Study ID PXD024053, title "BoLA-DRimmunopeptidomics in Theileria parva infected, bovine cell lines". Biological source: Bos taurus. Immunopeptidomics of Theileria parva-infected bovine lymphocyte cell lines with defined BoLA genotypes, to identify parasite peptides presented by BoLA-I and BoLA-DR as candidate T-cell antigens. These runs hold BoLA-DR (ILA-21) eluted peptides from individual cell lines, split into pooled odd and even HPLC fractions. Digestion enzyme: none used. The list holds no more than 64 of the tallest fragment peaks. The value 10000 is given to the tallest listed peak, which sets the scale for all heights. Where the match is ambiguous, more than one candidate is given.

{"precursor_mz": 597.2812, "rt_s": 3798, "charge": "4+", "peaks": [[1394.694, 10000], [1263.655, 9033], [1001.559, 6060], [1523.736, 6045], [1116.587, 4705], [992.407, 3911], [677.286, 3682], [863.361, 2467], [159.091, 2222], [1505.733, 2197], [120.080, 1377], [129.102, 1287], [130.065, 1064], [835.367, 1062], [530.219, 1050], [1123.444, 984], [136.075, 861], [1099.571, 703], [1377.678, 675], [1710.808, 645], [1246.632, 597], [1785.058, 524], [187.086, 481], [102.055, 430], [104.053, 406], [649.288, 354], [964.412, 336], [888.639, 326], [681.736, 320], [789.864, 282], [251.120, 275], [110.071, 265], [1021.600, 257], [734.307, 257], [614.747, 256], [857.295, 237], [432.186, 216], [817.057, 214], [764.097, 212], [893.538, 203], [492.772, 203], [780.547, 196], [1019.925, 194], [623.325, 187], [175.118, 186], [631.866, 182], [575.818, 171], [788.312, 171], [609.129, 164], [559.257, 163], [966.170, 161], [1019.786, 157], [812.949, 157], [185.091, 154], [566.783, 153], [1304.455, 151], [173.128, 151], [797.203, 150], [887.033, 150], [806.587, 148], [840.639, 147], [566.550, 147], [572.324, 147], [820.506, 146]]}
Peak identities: {"y1 +R": 175.12, "y8": 1001.56, "y9 +D": 1116.59, "y10 +F": 1263.66, "y11 +M": 1394.69, "y12 +E": 1523.74, "b4": 530.22, "b5 +F": 677.29, "b6 +W": 863.36, "b6²⁺": 432.19, "b7 +E": 992.41, "b8 +M": 1123.44, "y8-NH3²⁺": 492.77, "y10-NH3": 1246.63, "y10-H2O²⁺": 623.33, "y11-NH3": 1377.68, "y12-H2O": 1505.73, "a5": 649.29, "a6": 835.37, "a7": 964.41, "imm. E": 102.06, "imm. M": 104.05, "imm. H": 110.07, "imm. F": 120.08, "imm. Y": 136.08, "imm. W": 159.09}
First choice: DREEFWEMFDGSLYHRLR (prob. 0.90)
Monoisotopic mass: 2385.0960 Da | Error: -0.1 ppm | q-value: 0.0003 | Protein match: Delta(24)-sterol reductase (DHCR24, A0A3Q1M7E0) | Residues: 477-494 | Taxon: Bos taurus | Neutral mass: 2385.096 Da | Order not fixed by the main ion series: D1-E4, G11-L17